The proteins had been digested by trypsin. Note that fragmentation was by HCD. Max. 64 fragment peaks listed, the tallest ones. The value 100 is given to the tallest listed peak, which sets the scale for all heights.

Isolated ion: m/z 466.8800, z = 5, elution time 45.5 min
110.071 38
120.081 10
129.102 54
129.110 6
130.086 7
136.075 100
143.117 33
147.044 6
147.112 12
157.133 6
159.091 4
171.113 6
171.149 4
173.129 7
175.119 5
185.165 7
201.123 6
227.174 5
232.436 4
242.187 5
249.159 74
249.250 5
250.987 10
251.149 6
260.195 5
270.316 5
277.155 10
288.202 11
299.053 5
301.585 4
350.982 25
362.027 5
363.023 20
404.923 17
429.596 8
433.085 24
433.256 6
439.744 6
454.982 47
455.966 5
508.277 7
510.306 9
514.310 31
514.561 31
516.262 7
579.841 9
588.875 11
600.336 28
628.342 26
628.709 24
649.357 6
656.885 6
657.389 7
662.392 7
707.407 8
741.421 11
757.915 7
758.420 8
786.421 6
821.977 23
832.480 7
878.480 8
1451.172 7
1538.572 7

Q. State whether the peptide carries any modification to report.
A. Modifications to report: none.

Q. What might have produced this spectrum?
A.
  YIAVLKKTTLALHHLSSGHLK - near certain, 99%

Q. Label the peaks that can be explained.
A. 147.112 y1; 260.195 y2; 628.342 y6; 741.421 y7; 878.480 y8; 439.744 y8^2; 508.277 y9^2; 600.336 y11^2; 656.885 y12^2; 707.407 y13^2; 757.915 y14^2; 821.977 y15^2; 628.709 y17^3; 277.155 b2; 129.102 y1-H2O; 130.086 y1-NH3; 242.187 y2-H2O; 249.159 a2; 143.117 int AV-CO; 171.113 int AV; 173.129 int LS-CO; 201.123 int LS; 251.149 int LH; 110.071 H immonium; 136.075 Y immonium; 657.389 y12^2 iso1; 758.420 y14^2 iso1

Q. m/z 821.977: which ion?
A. The signal at m/z 821.977 corresponds to y15^2, namely the last 15 residues (KTTLALHHLSSGHLK), charge 2+.

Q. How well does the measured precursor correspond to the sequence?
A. +0.1 ppm, based on a calculated m/z of 466.8800.

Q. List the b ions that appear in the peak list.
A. b2.